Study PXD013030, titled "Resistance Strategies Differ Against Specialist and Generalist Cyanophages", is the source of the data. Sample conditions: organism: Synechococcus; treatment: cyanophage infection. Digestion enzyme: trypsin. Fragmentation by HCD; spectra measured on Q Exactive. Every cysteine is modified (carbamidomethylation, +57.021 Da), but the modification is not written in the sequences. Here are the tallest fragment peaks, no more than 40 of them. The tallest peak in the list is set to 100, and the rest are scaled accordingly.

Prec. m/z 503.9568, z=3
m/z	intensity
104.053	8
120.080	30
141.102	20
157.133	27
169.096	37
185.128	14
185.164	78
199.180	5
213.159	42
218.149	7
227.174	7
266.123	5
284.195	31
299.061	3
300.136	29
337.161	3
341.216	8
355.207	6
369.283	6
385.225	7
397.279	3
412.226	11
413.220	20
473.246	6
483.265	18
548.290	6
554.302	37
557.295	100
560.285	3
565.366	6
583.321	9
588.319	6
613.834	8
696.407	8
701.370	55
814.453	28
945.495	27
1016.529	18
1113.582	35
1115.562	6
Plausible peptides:
1. VLAIPAMLFAAGHAK 0.90
2. VIALPAMLFAAGHAK 0.10
Theoretical neutral mass: 1508.8537 Da; Mass error: -3.4 ppm; Explained intensity: 93%; Bonds covered: 12 of 14
Ion assignments (best match):
557.295: y11(2+)
185.164: a2
701.370: y7
213.159: b2
554.302: y6
169.096: int PA
1113.582: y11
284.195: b3
120.080: immonium F
300.136: int PAM
814.453: y8
945.495: y9
157.133: int LA-28
413.220: int IPAM
141.102: int PA-28
483.265: y5
1016.529: y10
185.128: int LA
412.226: y4
696.407: b7
613.834: y12(2+)
104.053: immonium M
218.149: y2
355.207: y3
369.283: a4
565.366: b6
473.246: y9(2+)
266.123: int AGH
397.279: b4
560.285: int PAMLF
337.161: int AAGH